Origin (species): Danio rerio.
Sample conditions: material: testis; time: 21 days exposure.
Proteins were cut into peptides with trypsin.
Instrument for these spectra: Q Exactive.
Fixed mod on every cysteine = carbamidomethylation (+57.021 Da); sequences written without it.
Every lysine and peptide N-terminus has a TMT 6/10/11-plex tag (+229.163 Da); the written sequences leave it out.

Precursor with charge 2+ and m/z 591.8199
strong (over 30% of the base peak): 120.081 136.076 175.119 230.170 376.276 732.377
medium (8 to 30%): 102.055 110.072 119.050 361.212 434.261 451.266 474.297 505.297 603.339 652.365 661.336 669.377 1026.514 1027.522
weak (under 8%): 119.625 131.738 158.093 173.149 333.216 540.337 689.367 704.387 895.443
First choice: MLEEYIR, probability 0.99
PTMs: only the fixed ones
Elemental formula: C50[13C]4H88N11[15N]O15S
Protein match: Dipeptidyl peptidase 3 (dpp3, Q6DI20)
Precursor neutral mass: 1181.625 Da
Order taken from the database: none
Ion assignments: 102.06 E immonium; 136.08 Y immonium; 158.09 y1-NH3; 175.12 y1; 230.17 cleaved tag; 333.22 a1; 361.21 b1; 451.27 y3; 474.30 b2; 603.34 b3; 704.39 a4; 732.38 b4; 895.44 b5